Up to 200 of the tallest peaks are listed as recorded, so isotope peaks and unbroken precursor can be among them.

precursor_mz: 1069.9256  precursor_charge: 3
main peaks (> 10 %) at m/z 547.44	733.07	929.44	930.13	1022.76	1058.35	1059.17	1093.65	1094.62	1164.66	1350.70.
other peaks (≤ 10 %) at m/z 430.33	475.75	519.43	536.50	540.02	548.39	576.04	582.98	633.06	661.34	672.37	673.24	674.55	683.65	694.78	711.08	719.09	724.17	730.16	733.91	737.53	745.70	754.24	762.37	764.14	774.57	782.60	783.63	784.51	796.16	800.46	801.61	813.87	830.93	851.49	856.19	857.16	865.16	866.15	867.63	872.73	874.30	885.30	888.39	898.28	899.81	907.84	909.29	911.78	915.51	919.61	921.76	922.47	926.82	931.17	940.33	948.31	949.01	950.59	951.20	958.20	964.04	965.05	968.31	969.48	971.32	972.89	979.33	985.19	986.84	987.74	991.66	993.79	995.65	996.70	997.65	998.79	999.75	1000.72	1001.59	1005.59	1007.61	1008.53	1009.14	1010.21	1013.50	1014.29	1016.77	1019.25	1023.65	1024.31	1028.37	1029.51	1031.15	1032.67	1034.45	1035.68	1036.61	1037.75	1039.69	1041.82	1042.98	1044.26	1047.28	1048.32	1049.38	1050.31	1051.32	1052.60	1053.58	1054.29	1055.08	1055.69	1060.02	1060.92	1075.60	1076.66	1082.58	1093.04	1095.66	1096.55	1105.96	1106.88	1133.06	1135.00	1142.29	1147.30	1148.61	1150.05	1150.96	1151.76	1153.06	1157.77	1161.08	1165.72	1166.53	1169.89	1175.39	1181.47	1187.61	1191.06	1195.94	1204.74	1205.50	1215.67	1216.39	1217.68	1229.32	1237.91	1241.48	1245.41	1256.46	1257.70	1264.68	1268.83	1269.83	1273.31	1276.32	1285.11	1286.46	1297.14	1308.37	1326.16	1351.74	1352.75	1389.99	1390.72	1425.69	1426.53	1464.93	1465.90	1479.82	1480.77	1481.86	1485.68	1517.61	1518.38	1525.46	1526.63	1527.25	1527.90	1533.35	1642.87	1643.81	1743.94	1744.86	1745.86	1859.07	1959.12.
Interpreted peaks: b13^2 (1058.35), y10 (1093.65), y10+i (1094.62), b12^2 (1022.76), b11^2 (929.44), y10^2 (547.44), y11 (1164.66), b8^2 (733.07), y12 (1350.70), b9^2 (783.63), b10-18^2 (856.19), y16^2 (921.76), b4 (1037.75), y11+i (1165.72), y12+i (1351.74), y9 (996.70), b10^2 (865.16), y13 (1479.82), y13+i (1480.77), b22^2 (1517.61), y7 (800.46), b7^2 (683.65), b14^2 (1106.88), b6^2 (633.06), y9+i (997.65), y6 (672.37), b17^2 (1268.83), y7+i (801.61), y6+i (673.24)
Possible sequences:
#1 [TMTpro]-K[TMTpro]NVSINTVTYEWAPPVQNQALAR (almost certain)
Mods: a TMTpro tag on the N-terminus and a TMTpro tag on K1; Monoisotopic mass: 3206.7697 Da; Cleavages seen: 13 of 22; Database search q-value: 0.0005; Taxon: Homo sapiens

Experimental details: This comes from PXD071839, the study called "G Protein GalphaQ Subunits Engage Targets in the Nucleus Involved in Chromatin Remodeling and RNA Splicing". Sample species: Homo sapiens. Biotin labeling (500 µM, 1 h), streptavidin pulldown, on-bead trypsin digestion, TMT10plex labeling, high-pH reversed-phase fractionation into 8 fractions; nano-LC C18 on Orbitrap Fusion with multinotch SPS-MS3; Proteome Discoverer 2.4. The sample: strain: HEK293A; material: cells; extract: streptavidin pulldown of biotinylated proteins; multiplexed conditions: Galphaq(Q209L)-TurboID, Galphaq(wild type)-TurboID, TurboID-CaaX control. Digest: trypsin. Peptides were fragmented with CID and the spectra were recorded on Orbitrap Fusion. The fragment scans are low resolution (about ±0.5 m/z).